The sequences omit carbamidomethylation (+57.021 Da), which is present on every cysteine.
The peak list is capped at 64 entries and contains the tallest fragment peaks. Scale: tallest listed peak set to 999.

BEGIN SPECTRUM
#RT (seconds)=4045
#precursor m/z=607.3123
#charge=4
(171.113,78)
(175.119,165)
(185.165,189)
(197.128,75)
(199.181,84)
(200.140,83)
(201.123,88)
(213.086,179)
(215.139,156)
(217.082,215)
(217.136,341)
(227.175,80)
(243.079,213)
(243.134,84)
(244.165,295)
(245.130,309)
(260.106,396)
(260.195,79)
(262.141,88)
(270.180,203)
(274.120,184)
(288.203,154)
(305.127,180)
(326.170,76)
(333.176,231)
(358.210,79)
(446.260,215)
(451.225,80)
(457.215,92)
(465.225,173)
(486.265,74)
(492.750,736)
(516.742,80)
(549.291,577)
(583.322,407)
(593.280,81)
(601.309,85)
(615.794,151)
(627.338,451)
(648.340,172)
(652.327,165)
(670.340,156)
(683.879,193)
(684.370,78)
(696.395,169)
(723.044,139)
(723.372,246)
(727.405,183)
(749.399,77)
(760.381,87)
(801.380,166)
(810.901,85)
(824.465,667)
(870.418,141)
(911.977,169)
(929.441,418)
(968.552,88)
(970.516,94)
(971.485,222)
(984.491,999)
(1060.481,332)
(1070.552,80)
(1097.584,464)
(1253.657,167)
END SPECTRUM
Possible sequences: {"MQSEKPDIMLGVICGALHIADK": 0.99}
PTMs: only the fixed ones; Formula: C104H176N28O32S3; Calculated monoisotopic mass: 2425.2168 Da; Precursor mass error: +1.4 ppm; Intensity explained: 71%; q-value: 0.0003; Protein match: Acetyl-CoA carboxylase (PSYICH_LOCUS350, A0A9P0CJ11)
Interpreted peaks: y2 at 262.141 | y3 at 333.176 | y4 at 446.260 | y5 at 583.322 | y6 at 696.395 | y8 at 824.465 | y9 at 984.491 | y9++ at 492.750 | y10 at 1097.584 | y10++ at 549.291 | y12 at 1253.657 | y12++ at 627.338 | y13++ at 683.879 | y14++ at 749.399 | y17++ at 911.977 | y20+++ at 723.044 | b2 at 260.106 | b8 at 929.441 | b8++ at 465.225 | b9 at 1060.481 | b11++ at 615.794 | b2-NH3 at 243.079 | internal LG at 171.113 | internal PD at 213.086 | internal SE at 217.082 | internal IM-CO at 217.136 | internal IM at 245.130 | internal LGV at 270.180 | internal IC at 274.120 | internal PDI at 326.170 | internal PDIM at 457.215 | y20+++ M+1 at 723.372

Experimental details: The origin of the sample is Psylliodes chrysocephalus. Conditions of this sample: material: whole body, adult females (pool of 4). Proteins were proteolysed with trypsin. Spectra were recorded on Q Exactive using HCD fragmentation.